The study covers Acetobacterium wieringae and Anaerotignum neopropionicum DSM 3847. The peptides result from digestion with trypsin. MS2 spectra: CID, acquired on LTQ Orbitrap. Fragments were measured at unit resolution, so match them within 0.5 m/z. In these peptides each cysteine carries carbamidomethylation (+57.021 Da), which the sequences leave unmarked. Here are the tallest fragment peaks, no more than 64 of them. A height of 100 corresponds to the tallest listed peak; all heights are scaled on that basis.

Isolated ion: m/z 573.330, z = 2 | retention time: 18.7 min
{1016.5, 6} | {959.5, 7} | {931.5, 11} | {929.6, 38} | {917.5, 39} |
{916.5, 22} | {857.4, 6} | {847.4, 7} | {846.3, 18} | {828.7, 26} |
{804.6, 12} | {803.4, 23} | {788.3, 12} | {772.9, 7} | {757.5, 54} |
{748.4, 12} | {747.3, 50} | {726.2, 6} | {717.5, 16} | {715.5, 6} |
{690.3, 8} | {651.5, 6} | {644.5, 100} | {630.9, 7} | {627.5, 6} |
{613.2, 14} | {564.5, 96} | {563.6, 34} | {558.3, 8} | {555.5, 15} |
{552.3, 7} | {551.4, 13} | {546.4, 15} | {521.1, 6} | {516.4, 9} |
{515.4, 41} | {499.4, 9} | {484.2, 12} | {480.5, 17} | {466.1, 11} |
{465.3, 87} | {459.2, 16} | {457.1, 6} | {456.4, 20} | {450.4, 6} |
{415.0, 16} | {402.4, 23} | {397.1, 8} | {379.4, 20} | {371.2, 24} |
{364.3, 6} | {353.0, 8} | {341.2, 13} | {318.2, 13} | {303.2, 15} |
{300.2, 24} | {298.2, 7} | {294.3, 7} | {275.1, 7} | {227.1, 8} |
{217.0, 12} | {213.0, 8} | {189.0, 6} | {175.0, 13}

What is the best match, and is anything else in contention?
SETALEIVKR, probability 0.99

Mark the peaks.
175.0 -> y1; 189.0 -> a2; 217.0 -> b2; 300.2 -> b3-18; 303.2 -> y2; 318.2 -> b3; 371.2 -> b4-18; 379.4 -> y6(2+); 402.4 -> y3; 415.0 -> y7(2+); 465.3 -> y8(2+); 484.2 -> b5-18; 515.4 -> y4; 516.4 -> y4 isotope; 564.5 -> prec-18(2+); 627.5 -> y5-17; 644.5 -> y5; 757.5 -> y6; 828.7 -> y7; 929.6 -> y8

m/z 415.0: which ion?
The m/z 415.0 peak is y7(2+), meaning the last 7 residues (ALEIVKR), charge 2+.

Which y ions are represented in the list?
y1, y2, y3, y4, y5, y6, y7 and y8.

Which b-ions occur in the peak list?
b2 and b3.